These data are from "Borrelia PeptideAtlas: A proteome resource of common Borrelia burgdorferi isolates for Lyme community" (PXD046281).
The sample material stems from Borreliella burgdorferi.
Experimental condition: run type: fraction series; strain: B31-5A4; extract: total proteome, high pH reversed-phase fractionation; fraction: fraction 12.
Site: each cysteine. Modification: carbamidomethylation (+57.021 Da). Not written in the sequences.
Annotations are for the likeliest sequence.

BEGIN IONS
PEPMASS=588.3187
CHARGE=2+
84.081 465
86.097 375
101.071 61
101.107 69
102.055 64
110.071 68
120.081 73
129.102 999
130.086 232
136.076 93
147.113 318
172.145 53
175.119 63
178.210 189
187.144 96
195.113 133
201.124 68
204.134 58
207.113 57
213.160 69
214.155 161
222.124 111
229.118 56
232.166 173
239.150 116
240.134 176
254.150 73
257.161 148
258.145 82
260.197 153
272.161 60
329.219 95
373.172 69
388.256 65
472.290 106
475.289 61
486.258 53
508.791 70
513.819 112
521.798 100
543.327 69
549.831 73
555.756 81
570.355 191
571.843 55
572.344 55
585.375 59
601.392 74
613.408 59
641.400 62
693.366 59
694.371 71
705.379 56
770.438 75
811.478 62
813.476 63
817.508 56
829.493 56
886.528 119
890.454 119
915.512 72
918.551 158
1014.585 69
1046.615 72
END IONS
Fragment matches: none made
Shortlist: no peptide assigned
Neutral mass: 1174.623 Da